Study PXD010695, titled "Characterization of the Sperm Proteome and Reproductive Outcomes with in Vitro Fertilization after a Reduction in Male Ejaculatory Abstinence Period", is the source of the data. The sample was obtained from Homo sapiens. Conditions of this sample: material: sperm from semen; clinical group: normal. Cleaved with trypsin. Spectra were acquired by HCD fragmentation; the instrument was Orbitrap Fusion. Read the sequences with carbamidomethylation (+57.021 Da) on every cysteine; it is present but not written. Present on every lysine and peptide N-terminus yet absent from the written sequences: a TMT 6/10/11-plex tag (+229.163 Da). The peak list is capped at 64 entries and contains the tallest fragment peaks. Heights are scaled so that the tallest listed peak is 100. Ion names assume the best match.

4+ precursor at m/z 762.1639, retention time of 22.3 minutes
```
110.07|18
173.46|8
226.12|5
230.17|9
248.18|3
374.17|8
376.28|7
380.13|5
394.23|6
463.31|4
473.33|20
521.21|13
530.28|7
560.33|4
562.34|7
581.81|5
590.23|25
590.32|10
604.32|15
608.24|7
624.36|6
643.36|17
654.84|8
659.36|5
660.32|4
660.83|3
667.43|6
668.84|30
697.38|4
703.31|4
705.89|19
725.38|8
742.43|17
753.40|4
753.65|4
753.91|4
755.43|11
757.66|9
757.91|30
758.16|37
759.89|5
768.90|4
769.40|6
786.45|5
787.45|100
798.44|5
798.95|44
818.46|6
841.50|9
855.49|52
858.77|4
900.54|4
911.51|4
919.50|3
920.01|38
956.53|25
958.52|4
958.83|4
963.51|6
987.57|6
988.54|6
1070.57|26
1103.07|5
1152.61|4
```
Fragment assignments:
- y1 +K, 376.28
- y2 +P, 473.33
- y5++ +CKE, 560.33
- y6++ +Q, 624.36
- y7++ +Y, 705.89
- y8++ +V, 755.43
- y9++ +S, 798.95
- y10++ +I, 855.49
- y11++ +E, 920.01
- y12++ +H, 988.54
- y12+++, 659.36
- y13+++ +N, 697.38
- y14++ +D, 1103.07
- y15++ +V, 1152.61
- b3 +N(deam)GQ, 530.28
- b4 +L, 643.36
- b5 +V, 742.43
- b6 +V, 841.50
- b7 +D, 956.53
- b8 +N, 1070.57
- b9++ +H, 604.32
- b10++ +E, 668.84
- b11++ +I, 725.38
- b12++ +S, 768.90
- b12-H2O++, 759.89
- precursor-H2O++++, 757.66
- precursor-NH3++++, 757.91
- immonium H, 110.07
- intact tag, 230.17
- precursor-NH3++++ M+1, 758.16
- b12++ M+1, 769.40
Rank 1: N(deam)GQLVVDNHEISVYQCKEPK (very strong)
Mods: deamidation on N1 | Mass error: +1.8 ppm | Explained intensity: 63% | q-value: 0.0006 | Source protein: Glyceraldehyde-3-phosphate dehydrogenase, testis-specific (GAPDHS, O14556) | Residues: 135-154 | Precursor neutral mass: 3044.626 Da | Order not fixed by the main ion series: N1-Q3, C16-E18